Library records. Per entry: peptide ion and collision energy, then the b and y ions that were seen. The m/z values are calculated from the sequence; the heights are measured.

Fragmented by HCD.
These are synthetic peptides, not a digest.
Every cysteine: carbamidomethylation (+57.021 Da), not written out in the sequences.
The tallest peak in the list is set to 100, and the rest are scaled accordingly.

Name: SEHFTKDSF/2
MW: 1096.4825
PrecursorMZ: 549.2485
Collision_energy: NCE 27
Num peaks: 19
166.086 9 y1
217.082 5 b2
253.118 12 y2
354.141 24 b3
365.680 1 b6(2+)
368.145 1 y3
423.193 7 b7(2+)
441.211 100 y7(2+)
466.709 21 b8(2+)
496.240 6 y4
501.209 8 b4
505.733 5 y8(2+)
597.288 16 y5
602.257 5 b5
730.352 4 b6
744.356 28 y6
845.379 8 b7
881.415 11 y7
932.411 5 b8

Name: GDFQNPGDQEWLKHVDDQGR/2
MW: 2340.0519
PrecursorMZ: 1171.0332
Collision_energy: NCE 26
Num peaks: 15
360.199 83 y3
475.226 52 y4
562.226 26 b5
590.253 25 y5
689.321 23 y6
826.380 62 y7
831.327 30 b8
890.424 78 y15(2+)
947.446 26 y16(2+)
954.475 39 y8
959.385 9 b9
1067.559 24 y9
1085.009 100 y18(2+)
1253.639 14 y10
1510.740 24 y12

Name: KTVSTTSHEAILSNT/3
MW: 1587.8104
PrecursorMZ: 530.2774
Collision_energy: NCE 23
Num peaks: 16
120.066 41 y1
230.150 2 b2
234.108 16 y2
321.140 6 y3
421.722 4 b8(2+)
434.225 3 y4
486.243 14 y9(2+)
521.762 59 b10(2+)
578.304 100 b11(2+)
634.846 92 b12(2+)
678.362 51 b13(2+)
705.378 2 b7
735.383 50 b14(2+)
971.479 2 y9
1042.516 2 b10
1155.600 2 b11

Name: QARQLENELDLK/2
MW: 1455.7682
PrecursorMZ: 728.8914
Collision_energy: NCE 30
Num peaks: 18
147.113 43 y1
260.197 78 y2
356.204 2 b3
375.224 19 y3
420.720 5 b7(2+)
485.241 12 b8(2+)
488.308 10 y4
541.783 2 b9(2+)
597.347 3 b5
599.297 23 b10(2+)
726.389 16 b6
731.393 7 y6
840.432 6 b7
860.436 2 y7
969.475 22 b8
1082.559 15 b9
1197.586 100 b10
1310.670 20 b11

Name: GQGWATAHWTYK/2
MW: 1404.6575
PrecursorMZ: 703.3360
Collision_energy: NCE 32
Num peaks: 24
147.113 27 y1
186.087 63 b2
243.109 42 b3
310.176 27 y2
411.224 25 y3
429.188 7 b4
453.727 4 y7(2+)
489.246 13 y8(2+)
500.225 6 b5
582.285 15 y9(2+)
597.303 53 y4
601.273 3 b6
610.796 27 y10(2+)
672.310 2 b7
734.362 41 y5
805.399 32 y6
809.369 8 b8
906.447 66 y7
977.484 100 y8
995.448 8 b9
1096.496 7 b10
1163.563 15 y9
1220.585 59 y10
1259.559 4 b11

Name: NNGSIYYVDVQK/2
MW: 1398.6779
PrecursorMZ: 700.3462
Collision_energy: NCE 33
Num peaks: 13
147.113 19 y1
229.093 61 b2
275.171 31 y2
286.115 21 b3
373.147 17 b4
374.240 38 y3
489.267 57 y4
588.335 41 y5
751.398 71 y6
914.462 100 y7
1027.546 32 y8
1114.578 15 y9
1171.599 21 y10

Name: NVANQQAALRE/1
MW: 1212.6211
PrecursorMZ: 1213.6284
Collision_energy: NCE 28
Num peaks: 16
304.162 10 y2
399.199 9 b4
417.246 12 y3
488.283 13 y4
527.257 16 b5
559.320 18 y5
655.316 25 b6
687.378 14 y6
726.353 22 b7
797.390 25 b8
815.437 15 y7
910.474 17 b9
929.480 6 y8
1000.517 9 y9
1066.575 100 b10
1099.585 9 y10